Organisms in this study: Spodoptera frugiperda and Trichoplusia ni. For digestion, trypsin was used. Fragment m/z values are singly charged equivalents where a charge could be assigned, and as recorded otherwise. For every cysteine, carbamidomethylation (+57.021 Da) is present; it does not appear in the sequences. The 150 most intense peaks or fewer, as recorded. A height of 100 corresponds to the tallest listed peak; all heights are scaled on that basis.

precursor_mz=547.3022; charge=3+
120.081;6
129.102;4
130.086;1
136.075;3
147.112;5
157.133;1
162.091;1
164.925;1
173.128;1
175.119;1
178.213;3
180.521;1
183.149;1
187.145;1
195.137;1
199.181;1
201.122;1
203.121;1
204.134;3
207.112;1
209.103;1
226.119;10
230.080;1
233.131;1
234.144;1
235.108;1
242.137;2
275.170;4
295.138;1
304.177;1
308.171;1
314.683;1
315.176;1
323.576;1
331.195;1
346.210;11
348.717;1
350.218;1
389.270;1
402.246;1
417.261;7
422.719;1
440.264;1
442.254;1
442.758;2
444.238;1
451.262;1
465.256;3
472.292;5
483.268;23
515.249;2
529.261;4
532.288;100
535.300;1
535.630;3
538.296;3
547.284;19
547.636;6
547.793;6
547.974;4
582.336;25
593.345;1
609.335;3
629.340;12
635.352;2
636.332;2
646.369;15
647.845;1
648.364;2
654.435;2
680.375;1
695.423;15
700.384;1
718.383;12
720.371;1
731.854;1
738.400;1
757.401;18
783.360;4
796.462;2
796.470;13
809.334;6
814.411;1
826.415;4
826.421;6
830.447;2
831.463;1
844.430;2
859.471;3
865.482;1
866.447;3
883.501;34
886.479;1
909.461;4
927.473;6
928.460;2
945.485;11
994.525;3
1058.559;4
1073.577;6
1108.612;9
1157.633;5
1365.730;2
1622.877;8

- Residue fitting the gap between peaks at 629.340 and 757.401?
  The gap amounts to 128.061; the matching residue is glutamine (Q) at residue mass 128.059.

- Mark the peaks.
  147.112 = y1 +K, 204.134 = y2 +G, 275.170 = y3 +A, 346.210 = y4 +A, 483.268 = y5 +H, 242.137 = y5^2, 582.336 = y6 +V, 695.423 = y7 +L, 796.470 = y8 +T, 883.501 = y9 +S, 442.254 = y9^2, 1108.612 = y11 +PQ, 304.177 = b2 +RF, 417.261 = b3 +I, 532.288 = b4 +D, 629.340 = b5 +P, 315.176 = b5^2, 757.401 = b6 +Q, 844.430 = b7 +S, 422.719 = b7^2, 945.485 = b8 +T, 1058.559 = b9 +L, 1157.633 = b10 +V, 647.845 = b11^2 +H, 1365.730 = b12 +A, 129.102 = y1-H2O, 130.086 = y1-NH3, 865.482 = y9-H2O, 994.525 = y10-NH3, 826.421 = b7-H2O, 927.473 = b8-H2O, 928.460 = b8-NH3, 389.270 = a3, 209.103 = internal-HA, 226.119 = internal-PQ, 308.171 = internal-VHA, 350.218 = internal-LVH, 120.081 = imm F, 442.758 = y9^2 isotope

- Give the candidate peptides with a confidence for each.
  RFIDPQSTLVHAAGK
Confidence: 0.99